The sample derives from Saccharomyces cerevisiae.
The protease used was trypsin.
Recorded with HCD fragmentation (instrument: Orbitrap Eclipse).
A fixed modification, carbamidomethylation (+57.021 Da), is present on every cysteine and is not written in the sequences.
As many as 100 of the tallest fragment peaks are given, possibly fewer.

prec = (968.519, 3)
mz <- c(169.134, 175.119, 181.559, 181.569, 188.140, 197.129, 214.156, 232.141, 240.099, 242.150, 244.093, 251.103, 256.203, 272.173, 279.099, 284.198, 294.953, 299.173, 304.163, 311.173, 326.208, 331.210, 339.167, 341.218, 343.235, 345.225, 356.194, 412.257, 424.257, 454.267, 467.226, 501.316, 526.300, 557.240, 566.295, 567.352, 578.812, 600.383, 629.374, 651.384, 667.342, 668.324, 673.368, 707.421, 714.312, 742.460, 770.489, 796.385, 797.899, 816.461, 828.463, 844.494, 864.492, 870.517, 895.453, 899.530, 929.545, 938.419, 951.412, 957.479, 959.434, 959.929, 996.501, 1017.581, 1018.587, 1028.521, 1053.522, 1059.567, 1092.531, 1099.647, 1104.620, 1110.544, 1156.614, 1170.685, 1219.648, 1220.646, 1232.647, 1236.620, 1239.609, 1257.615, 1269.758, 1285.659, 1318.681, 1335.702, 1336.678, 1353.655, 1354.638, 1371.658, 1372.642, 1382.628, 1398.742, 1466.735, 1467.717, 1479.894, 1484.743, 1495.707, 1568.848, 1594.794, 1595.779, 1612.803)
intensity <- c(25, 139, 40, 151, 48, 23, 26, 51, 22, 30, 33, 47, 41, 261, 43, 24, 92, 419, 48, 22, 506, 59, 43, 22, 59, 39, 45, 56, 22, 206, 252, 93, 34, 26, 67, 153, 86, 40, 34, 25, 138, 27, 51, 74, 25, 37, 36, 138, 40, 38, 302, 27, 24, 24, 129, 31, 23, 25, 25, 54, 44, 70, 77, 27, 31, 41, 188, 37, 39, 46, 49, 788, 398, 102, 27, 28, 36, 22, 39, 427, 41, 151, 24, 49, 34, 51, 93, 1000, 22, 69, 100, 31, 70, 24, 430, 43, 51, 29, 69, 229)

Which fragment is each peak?
mz,ion
1156.614,y(10)
1285.659,y(11)
175.119,y(1)
895.453,b(8)
1398.742,y(12)
501.316,y(5)
578.812,y(10) 2+
331.210,y(3)
232.141,y(2)
1568.848,y(13)
1335.702,b(12)
339.167,b(3)-H2O
600.383,y(6)
1059.567,y(9)
770.489,y(7)
244.093,b(2)
899.530,y(8)
668.324,b(6)
1236.620,b(11)

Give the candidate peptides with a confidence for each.
ENLDPVLNNINVK[Acetyl]IEPCEK[Acetyl]VGIVGR [90%]

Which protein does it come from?
Bile pigment transporter 1 (BPT1, P14772), residues 1313 to 1337.

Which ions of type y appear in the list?
y1, y2, y3, y5, y6, y7, y8, y9, y10, y11, y12 and y13.

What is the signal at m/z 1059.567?
m/z: 1059.567 | Ion: y(9) | Description: the last 9 residues (CEKVGIVGR), charge 1+

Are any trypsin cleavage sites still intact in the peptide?
None present.